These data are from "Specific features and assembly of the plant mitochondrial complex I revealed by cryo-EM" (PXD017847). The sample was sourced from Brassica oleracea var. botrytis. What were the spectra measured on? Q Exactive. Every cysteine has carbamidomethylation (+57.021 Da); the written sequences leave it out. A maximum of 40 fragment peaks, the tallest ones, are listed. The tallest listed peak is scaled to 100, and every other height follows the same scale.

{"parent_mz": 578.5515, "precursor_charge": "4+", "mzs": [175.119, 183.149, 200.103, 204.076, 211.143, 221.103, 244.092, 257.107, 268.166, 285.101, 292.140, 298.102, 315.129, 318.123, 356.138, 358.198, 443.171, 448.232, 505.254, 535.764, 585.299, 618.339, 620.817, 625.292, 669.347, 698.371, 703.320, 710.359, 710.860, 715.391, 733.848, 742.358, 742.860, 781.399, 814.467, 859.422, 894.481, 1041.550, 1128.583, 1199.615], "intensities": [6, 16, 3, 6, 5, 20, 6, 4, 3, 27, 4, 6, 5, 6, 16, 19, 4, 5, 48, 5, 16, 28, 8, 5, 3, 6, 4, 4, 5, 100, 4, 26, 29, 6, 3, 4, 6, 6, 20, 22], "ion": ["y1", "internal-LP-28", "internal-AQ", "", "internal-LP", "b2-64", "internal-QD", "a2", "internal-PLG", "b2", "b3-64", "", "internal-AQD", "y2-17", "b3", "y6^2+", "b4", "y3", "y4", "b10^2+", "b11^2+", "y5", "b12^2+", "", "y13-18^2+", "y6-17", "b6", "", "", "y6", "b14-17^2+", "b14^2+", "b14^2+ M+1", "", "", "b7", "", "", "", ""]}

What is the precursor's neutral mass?
The expression (m/z − 1.00728) × 4 evaluates to 2310.177 Da.

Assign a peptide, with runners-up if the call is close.
M[Oxidation]HASFIRPGGVAQDLPLGLCR
Reliability: probable

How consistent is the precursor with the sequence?
Theory gives m/z 578.5504; the error is then +1.9 ppm.